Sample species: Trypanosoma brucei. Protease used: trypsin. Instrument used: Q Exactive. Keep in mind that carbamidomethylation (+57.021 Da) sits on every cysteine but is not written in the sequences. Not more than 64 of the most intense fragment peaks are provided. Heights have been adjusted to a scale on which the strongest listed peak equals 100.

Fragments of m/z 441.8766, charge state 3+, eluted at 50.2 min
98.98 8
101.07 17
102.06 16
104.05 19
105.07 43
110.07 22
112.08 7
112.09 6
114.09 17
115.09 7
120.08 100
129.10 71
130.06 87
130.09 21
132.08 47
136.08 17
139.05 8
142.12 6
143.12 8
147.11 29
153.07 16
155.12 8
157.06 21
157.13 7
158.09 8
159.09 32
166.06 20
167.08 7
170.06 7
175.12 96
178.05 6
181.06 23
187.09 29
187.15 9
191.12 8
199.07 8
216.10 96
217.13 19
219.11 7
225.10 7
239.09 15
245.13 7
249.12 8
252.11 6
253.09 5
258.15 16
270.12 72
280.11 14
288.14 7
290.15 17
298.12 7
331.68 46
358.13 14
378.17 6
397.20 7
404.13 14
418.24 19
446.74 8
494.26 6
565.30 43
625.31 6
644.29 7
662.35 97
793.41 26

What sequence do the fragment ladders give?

The precursor sits at m/z 441.8766 with charge 3+, so the neutral mass is 1322.608 Da.

y series | from C-terminus | start H2O + H+ (19.018):
y1 175.12: +156.10 = R
y2 290.15: +115.03 = D
y3 418.24: +128.09 = K
y4 565.30: +147.06 = F
y5 662.35: +97.05 = P
y6 793.41: +131.06 = M
Interval from the last y ion to the full peptide (MH+): 530.21 = an unassigned stretch

These singly charged ions give only part of the sequence: <530.21>MPFKDR.

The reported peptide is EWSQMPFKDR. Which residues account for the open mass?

Gap 530.21 -> EWSQ (530.213)
Its calculated mass is 1322.608 Da, and the precursor gives 1322.608.

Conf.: high, 99%
Assigned peaks:
y1: 175.12
y2: 290.15
y3: 418.24
y4: 565.30
y5: 662.35
y5^2: 331.68
y6: 793.41
y6^2: 397.20
y1-NH3: 158.09
b2-H2O: 298.12
a1: 102.06
a2: 288.14
imm Q: 101.07
imm M: 104.05
imm R-NH3: 112.09
imm F: 120.08
imm W: 159.09